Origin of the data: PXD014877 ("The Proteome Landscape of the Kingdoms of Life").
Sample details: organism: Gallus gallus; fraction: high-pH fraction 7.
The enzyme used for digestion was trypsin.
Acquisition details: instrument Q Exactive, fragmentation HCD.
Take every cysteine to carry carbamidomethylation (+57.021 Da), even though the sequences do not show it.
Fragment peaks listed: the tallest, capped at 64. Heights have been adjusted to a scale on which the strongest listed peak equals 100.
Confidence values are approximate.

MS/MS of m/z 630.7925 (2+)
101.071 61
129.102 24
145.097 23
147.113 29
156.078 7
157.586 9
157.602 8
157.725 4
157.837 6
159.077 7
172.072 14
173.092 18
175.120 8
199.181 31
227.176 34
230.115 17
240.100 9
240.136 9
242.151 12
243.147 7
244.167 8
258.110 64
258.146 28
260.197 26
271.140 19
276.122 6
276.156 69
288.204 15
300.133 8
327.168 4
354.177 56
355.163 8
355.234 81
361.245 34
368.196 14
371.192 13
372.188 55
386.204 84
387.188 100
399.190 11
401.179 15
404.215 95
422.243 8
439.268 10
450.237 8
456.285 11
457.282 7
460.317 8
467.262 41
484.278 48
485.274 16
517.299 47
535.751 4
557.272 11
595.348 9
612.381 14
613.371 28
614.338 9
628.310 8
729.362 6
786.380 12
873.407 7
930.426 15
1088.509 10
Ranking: {"TAGTGSGTAGVTSGH": 0.90}
Mods: none
Calculated monoisotopic mass: 1259.5742 Da
Share of listed intensity explained: 11%
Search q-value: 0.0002
Protein: General transcription factor IIE subunit 1 (GTF2E1, A0A8V0ZVP5)
Position in protein: 221-235
Precursor neutral mass: 1259.570 Da
Peptide ends: one end was not made by the enzyme
Fragment matches: 145.097 is a2, 156.078 is y1, 173.092 is b2, 230.115 is b3, 300.133 is y3, 401.179 is y4, 535.751 is y13-H2O++, 557.272 is y6, 628.310 is y7, 729.362 is y8, 786.380 is y9, 873.407 is y10, 930.426 is y11, 1088.509 is y13